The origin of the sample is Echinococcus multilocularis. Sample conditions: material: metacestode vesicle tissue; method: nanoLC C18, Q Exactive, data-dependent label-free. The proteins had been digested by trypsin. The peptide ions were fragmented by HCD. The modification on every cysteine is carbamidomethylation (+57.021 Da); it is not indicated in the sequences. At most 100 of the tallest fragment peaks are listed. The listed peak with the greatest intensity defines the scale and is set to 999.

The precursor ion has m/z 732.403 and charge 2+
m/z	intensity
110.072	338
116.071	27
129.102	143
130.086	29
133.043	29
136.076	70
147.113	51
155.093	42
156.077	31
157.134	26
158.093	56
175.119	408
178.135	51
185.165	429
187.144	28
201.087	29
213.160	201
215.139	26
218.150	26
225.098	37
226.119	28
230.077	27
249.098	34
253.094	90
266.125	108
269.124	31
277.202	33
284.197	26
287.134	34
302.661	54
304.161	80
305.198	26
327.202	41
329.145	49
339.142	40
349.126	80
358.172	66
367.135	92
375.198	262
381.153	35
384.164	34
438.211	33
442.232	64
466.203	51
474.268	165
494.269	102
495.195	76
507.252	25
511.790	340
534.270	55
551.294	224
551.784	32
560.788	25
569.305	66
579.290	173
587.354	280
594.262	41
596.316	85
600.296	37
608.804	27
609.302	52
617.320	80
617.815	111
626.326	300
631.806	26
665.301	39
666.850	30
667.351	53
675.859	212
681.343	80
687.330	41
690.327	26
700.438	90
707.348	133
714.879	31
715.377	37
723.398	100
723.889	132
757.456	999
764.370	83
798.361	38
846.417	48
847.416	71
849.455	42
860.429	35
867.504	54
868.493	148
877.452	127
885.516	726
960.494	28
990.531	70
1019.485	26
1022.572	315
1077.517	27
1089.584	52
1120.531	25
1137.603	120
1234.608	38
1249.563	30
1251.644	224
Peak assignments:
- y1, 175.119
- y2, 304.161
- y3, 375.198
- y4, 474.268
- y5, 587.354
- y6, 700.438
- y7, 757.456
- y8, 885.516
- y9, 1022.572
- y9(2+), 511.790
- y10, 1137.603
- y10(2+), 569.305
- y11, 1251.644
- y11(2+), 626.326
- y12(2+), 675.859
- b2, 213.160
- b3, 327.202
- b4, 442.232
- b5, 579.290
- b6, 707.348
- b7, 764.370
- b8, 877.452
- b9, 990.531
- y1-NH3, 158.093
- y2-NH3, 287.134
- y3-NH3, 358.172
- y8-H2O, 867.504
- y8-NH3, 868.493
- y10-NH3(2+), 560.788
- y11-NH3, 1234.608
- y11-H2O(2+), 617.320
- y11-NH3(2+), 617.815
- y12-H2O(2+), 666.850
- y12-NH3(2+), 667.351
- b6-NH3, 690.327
- b8-NH3, 860.429
- a2, 185.165
- a5, 551.294
- a8, 849.455
- p-H2O(2+), 723.398
- p-NH3(2+), 723.889
- int AE, 201.087
- int DH-CO, 225.098
- int ND, 230.077
- int DH, 253.094
- int HQ, 266.125
- int GIL, 284.197
- int VND, 329.145
- int NDH, 367.135
- int DHQ, 381.153
- int VNDH, 466.203
- int NDHQ, 495.195
- immonium H, 110.072
Possible sequences:
* IVNDHQGILVAER [high, 99%]
Modified residues: none
Theoretical neutral mass: 1462.7892 Da
Intensity explained: 80%
Bonds covered: 12 of 12
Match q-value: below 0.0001
Source protein: FAS associated factor 2 (EmuJ_001033500, A0A068YK11)
Position in protein: 258-270
Precursor neutral mass: 1462.791 Da
Order not fixed by the main ion series: none